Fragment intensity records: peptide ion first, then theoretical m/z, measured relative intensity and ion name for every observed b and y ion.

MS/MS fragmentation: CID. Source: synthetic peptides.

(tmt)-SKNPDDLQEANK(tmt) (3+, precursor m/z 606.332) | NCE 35
328.700 3 b4++
345.703 2 y4++
376.276 32 y1
386.214 4 b5++
409.732 17 y5++
443.727 41 b6++
445.297 7 b2
466.274 8 y6++
490.319 67 y2
500.269 36 b7++
523.788 5 y7++
559.340 14 b3
561.356 78 y3
564.298 67 b8++
581.301 3 y8++
628.820 100 b9++
629.827 14 y9++
656.393 12 b4
664.338 76 b10++
686.849 4 y10++
690.398 54 y4
721.360 33 b11++
750.896 1 y11++
771.420 6 b5
818.457 12 y5
886.447 23 b6
931.541 2 y6
999.531 10 b7
1046.568 1 y7
1127.589 2 b8

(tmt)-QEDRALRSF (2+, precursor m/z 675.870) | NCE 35
358.229 3 b1
375.224 2 y6++
379.703 2 b4++
409.219 1 y3
432.738 3 y7++
471.764 2 b6++
487.271 14 b2
497.259 2 y8++
522.303 2 y4
549.815 27 b7++
593.341 22 y5
602.298 100 b3
749.442 37 y6
758.399 3 b4
829.437 2 b5
864.469 7 y7
942.521 2 b6

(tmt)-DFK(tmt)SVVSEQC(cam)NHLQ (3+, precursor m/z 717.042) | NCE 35
345.197 6 b1
397.219 4 y3
425.265 2 b3++
468.781 6 b4++
518.316 21 b5++
557.751 2 y9++
567.850 29 b6++
611.366 10 b7++
671.293 4 y5
675.887 19 b8++
739.916 25 b9++
819.932 19 b10++
829.430 2 y12++
876.953 100 b11++
902.964 6 y13++
928.394 2 y7
936.555 10 b4
945.483 23 b12++
1002.025 6 b13++
1015.426 6 y8
1114.495 4 y9
1134.692 2 b6